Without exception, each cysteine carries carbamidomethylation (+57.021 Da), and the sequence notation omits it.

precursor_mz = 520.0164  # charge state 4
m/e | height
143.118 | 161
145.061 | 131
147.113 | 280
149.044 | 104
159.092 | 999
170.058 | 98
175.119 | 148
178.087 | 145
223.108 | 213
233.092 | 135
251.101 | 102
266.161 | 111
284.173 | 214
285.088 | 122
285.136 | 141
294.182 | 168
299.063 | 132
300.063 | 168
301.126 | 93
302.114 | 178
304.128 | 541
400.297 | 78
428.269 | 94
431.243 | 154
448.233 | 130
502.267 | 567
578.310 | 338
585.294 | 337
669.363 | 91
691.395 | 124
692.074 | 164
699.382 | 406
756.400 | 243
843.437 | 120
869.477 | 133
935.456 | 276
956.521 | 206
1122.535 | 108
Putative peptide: SGIIRNDSIWDELFFHK (99%)
Mods: none
Elemental formula: C96H141N25O27
Calculated mass: 2076.0429 Da
Precursor mass error: -3.1 ppm
Intensity explained: 40%
Bonds covered: 10 of 16
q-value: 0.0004
Source protein: Long-chain-fatty-acid--CoA ligase (ACSL6, A0A3Q1NEA4)
Protein positions: 428-444
Precursor neutral mass: 2076.036 Da
Residues whose order the peaks leave open: S1-G2, I3-D7, D11-E12
Assigned peaks: 145.061 -> b2, 147.113 -> y1, 159.092 -> W immonium, 266.161 -> y2-18, 284.173 -> y2, 431.243 -> y3, 578.310 -> y4, 691.395 -> y5, 756.400 -> b7, 843.437 -> b8, 935.456 -> y7, 956.521 -> b9

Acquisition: Organism of origin: Bos taurus. Conditions of this sample: material: anterior pituitary; time: 21 weeks of age. The peptides result from digestion with trypsin. Recorded with HCD fragmentation (instrument: Q Exactive HF).